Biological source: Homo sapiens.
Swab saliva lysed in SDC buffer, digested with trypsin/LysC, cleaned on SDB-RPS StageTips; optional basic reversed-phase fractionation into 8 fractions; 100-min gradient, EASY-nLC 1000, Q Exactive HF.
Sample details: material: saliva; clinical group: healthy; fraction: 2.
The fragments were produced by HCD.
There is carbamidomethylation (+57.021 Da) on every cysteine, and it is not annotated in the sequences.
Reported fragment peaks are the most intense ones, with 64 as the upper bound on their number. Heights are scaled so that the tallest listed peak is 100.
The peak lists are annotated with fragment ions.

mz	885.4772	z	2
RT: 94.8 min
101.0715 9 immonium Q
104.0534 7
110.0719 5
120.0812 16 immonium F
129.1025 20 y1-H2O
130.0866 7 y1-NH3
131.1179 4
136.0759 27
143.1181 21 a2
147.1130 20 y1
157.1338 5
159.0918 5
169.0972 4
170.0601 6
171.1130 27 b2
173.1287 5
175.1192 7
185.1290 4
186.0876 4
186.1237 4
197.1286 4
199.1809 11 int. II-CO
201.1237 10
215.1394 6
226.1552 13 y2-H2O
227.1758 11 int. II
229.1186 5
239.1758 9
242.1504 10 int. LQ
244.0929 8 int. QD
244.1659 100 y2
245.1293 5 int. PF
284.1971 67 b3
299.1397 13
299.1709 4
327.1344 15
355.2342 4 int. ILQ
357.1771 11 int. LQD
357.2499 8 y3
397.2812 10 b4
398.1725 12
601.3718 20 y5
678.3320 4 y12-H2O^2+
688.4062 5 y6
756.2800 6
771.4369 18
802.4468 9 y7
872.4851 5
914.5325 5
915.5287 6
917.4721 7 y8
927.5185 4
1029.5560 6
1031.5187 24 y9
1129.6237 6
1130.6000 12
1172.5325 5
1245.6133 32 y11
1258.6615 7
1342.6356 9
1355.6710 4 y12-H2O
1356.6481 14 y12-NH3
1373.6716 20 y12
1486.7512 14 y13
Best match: GIILQDVNDNSPFIPK (0.99)
Elemental formula: C80H128N20O25
Precursor mass error: +2.2 ppm
Cleavages seen: 12 of 15
Taxon: Homo sapiens
Precursor neutral mass: 1768.940 Da